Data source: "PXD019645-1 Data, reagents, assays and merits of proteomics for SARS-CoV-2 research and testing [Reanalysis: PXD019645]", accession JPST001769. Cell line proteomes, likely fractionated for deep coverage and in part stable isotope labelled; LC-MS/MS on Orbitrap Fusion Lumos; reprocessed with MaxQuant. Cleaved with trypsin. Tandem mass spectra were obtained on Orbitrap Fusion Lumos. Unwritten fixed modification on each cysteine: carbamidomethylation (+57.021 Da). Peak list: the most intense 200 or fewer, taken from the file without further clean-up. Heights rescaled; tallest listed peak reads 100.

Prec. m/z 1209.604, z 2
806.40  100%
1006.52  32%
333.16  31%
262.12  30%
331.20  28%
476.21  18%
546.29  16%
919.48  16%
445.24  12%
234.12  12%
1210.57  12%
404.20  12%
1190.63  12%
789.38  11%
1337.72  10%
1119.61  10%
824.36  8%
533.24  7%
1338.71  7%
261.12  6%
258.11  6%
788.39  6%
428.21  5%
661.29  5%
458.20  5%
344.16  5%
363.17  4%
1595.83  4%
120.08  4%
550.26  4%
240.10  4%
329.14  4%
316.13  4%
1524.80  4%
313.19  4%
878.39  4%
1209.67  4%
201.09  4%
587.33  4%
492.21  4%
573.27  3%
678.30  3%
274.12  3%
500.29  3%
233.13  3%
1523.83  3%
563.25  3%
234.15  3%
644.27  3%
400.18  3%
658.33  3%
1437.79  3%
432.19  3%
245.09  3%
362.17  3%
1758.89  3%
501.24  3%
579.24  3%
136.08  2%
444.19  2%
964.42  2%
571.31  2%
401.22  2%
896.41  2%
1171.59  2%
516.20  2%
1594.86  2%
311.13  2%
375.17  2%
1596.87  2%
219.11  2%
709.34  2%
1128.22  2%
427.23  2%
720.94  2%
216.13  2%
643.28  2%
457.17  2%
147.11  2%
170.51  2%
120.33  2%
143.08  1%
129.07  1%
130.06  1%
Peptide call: NFAAEQYASVFAISLPYTNPSK
Certainty: 99%
Elemental formula: C112H164N26O34
Bond coverage: 16 of 21
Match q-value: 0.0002
Order taken from the database: N1-F2, A8-V10, F11-A12, P16-Y17
Assigned peaks:
Imm-F	120.08
Imm-Y	136.08
internal-AA	143.08
y1	147.11
internal-AE	201.09
y2-H2O	216.13
internal-FA	219.11
internal-PY-CO	233.13
a2	234.12
y2	234.15
internal-EQ-H2O	240.10
b2-NH3	245.09
internal-EQ	258.11
internal-PY	261.12
b2	262.12
y3-H2O	313.19
b3-NH3	316.13
internal-AEQ	329.14
y3	331.20
b3	333.16
internal-PYT-H2O	344.16
internal-PYT	362.17
internal-QYA	363.17
internal-AAEQ	400.18
b4	404.20
y4-H2O	427.23
y4-NH3	428.21
y4	445.24
internal-AEQY	492.21
b5-NH3	516.20
b5	533.24
y5	546.29
internal-PYTNP	573.27
b6-H2O	643.28
b6-NH3	644.27
b6	661.29
y7-H2O	788.39
y7-NH3	789.38
y7	806.40
b7	824.36
y8	919.48
b9-H2O	964.42
y9	1006.52
y10	1119.61
y12	1337.72
y15	1594.86